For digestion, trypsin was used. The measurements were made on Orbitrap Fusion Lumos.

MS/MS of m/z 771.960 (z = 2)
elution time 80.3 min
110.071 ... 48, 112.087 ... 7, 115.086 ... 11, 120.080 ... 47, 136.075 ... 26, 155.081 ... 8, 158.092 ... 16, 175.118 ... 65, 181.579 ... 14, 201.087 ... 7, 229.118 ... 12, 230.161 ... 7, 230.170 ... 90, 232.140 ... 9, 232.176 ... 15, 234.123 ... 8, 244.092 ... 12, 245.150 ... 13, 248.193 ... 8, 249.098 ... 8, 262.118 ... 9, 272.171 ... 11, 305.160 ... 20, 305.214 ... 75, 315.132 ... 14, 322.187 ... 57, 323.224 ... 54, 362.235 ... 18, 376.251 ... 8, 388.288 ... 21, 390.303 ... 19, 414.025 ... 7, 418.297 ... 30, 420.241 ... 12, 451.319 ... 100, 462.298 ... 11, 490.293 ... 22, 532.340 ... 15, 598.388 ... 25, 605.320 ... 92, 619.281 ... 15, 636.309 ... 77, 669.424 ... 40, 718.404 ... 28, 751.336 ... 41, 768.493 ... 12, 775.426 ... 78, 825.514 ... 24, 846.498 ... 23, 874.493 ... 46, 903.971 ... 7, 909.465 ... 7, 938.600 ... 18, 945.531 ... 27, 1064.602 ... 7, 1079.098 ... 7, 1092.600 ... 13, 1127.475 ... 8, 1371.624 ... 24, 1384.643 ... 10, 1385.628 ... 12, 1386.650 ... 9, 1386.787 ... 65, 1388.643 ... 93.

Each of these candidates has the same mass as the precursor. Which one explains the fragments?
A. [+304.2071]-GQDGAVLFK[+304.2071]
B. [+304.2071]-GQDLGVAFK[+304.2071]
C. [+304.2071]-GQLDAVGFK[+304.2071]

Candidate B: [+304.2071]-GQDLGVAFK[+304.2071]. b and y ions that find a matching peak: 8 for A, 14 for B and 8 for C.

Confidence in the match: 0.99
Peak labels: 451.319: y1 | 605.320: b3 | 775.426: b5 | 305.214: intact tag | 120.080: F immonium | 874.493: b6 | 669.424: y3 | 718.404: b4 | 945.531: b7 | 598.388: y2 | 825.514: y5 | 846.498: a6 | 490.293: b2 | 362.235: b1 | 938.600: y6 | 1092.600: b8 | 768.493: y4 | 462.298: a2 | 1064.602: a8